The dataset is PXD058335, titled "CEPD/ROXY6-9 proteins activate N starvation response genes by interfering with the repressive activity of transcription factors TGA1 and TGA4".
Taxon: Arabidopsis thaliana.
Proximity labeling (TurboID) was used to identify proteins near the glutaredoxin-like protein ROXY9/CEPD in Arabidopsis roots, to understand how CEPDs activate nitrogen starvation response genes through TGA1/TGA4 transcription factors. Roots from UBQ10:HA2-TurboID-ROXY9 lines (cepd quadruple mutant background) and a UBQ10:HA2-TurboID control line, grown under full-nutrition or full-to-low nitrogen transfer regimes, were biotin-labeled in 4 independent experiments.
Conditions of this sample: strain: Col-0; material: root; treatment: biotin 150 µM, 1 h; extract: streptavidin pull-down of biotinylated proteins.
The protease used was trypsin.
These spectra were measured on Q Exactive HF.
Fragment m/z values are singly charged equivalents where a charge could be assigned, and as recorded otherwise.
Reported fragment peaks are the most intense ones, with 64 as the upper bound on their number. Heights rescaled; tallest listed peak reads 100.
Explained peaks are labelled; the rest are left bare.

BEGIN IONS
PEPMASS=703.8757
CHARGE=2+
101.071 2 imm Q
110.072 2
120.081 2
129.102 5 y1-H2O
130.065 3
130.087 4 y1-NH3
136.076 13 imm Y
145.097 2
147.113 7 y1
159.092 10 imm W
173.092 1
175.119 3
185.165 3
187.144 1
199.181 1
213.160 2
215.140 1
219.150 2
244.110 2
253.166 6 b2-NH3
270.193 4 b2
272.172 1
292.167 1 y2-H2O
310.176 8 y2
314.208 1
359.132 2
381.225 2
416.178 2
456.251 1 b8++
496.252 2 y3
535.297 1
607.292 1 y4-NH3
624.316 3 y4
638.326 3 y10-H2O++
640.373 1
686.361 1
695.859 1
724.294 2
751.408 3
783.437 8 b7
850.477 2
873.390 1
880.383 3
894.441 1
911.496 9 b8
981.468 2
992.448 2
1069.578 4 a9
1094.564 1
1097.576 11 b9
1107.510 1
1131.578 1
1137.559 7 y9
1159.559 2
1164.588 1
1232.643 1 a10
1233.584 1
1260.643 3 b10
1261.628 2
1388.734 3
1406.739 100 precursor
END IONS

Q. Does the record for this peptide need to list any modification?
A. Modifications to report: none.

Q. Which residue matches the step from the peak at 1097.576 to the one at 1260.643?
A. Observed 163.067, residue mass 163.063, matched to tyrosine (Y).

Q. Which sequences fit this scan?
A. IRPTLSDQWYK
Conf.: near certain